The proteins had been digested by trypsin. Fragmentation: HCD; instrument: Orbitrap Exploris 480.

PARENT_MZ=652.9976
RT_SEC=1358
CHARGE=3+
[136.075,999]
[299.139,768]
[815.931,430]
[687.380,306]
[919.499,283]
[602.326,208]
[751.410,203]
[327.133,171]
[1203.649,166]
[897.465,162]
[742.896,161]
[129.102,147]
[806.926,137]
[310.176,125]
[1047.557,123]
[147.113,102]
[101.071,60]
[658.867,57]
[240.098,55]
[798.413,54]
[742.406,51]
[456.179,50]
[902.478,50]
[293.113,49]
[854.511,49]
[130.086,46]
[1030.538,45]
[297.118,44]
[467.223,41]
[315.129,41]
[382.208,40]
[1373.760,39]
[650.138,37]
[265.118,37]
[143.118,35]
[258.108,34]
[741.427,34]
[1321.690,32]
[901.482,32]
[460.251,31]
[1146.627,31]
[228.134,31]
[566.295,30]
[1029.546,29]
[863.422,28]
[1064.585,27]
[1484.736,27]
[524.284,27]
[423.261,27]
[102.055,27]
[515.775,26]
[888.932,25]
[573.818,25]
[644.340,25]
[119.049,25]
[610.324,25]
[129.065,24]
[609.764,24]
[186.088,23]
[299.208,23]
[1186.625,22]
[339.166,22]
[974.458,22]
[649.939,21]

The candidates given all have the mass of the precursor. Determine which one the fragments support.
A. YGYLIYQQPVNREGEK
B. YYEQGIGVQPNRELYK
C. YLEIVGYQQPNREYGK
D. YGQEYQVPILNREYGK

Which one? B, YYEQGIGVQPNRELYK.

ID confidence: very strong
Fragment ions:
mz,ion
136.075,Imm-Y
299.139,a2
815.931,y14++
687.380,y12++
919.499,y7
602.326,y10++
751.410,y13++
327.133,b2
1203.649,y10
897.465,y15++
742.896,y13-NH3++
129.102,y1-H2O
806.926,y14-H2O++
310.176,y2
1047.557,y8
147.113,y1
101.071,Imm-Q
658.867,y11++
240.098,int EQ-H2O
742.406,y13-H2O++
456.179,b3
902.478,y7-NH3
293.113,int YE
130.086,y1-NH3
1030.538,y8-NH3
297.118,int EQG-H2O
315.129,int EQG
382.208,int GVQP
1373.760,y12
265.118,int YE-CO
258.108,int EQ
901.482,y7-H2O
460.251,y7++
1146.627,y9
228.134,int VQ
1029.546,y8-H2O
524.284,y8++
423.261,y3
102.055,Imm-E
515.775,y8-NH3++
573.818,y9++
186.088,int QG
1186.625,y10-NH3